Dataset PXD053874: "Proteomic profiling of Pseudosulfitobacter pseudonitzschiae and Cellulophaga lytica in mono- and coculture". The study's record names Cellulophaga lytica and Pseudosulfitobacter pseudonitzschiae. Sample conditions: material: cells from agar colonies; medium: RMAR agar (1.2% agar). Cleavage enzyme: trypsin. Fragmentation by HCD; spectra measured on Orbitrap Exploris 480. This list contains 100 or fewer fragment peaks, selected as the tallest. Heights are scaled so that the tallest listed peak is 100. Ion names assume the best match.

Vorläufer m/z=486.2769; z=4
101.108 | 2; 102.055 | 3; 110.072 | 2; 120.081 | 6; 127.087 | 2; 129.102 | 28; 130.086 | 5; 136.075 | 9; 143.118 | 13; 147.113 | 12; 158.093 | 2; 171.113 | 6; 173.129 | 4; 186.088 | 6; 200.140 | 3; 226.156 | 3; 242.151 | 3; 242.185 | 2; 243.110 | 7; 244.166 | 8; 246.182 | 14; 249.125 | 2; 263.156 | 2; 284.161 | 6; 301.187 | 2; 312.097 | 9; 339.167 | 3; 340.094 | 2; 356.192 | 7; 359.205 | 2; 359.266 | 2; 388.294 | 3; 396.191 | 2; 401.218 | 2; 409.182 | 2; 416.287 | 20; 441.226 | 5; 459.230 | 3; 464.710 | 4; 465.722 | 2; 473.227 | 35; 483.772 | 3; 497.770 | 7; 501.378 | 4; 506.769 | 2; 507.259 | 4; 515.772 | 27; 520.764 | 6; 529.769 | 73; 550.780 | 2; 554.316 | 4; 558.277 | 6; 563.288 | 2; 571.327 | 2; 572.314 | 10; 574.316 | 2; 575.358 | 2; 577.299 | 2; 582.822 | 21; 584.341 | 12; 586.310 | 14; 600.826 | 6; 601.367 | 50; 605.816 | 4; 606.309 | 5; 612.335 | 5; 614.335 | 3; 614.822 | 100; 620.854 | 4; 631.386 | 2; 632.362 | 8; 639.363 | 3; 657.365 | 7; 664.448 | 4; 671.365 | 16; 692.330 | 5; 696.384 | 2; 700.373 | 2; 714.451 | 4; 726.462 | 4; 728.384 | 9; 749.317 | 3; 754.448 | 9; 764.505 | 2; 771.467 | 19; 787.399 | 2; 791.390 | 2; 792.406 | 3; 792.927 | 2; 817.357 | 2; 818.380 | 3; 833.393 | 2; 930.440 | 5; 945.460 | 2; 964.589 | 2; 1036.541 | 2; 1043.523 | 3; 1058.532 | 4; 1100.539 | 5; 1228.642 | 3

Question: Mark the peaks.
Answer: y1 = 147.113, y2 = 246.182, y3 = 359.266, y4 = 416.287, y5(2+) = 244.166, y6 = 601.367, y6(2+) = 301.187, y7 = 714.451, y8 = 771.467, b2 = 226.156, b8(2+) = 473.227, b9 = 1058.532, b9(2+) = 529.769, b10(2+) = 586.310, b11 = 1228.642, b11(2+) = 614.822, b12(2+) = 671.365, b13(2+) = 728.384, y1-H2O = 129.102, y1-NH3 = 130.086, y6-NH3 = 584.341, y8-NH3 = 754.448, b8-NH3(2+) = 464.710, b9-H2O(2+) = 520.764, b11-H2O(2+) = 605.816, b11-NH3(2+) = 606.309, a1 = 101.108, int IG-CO = 143.118, int NA-CO = 158.093, int IG = 171.113, int NA = 186.088, int AGI = 242.151, int NAG = 243.110, int GINA = 356.192, immonium E = 102.055

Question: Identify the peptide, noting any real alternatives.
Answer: KPGM(ox)TREELIGINAGIVK [confident]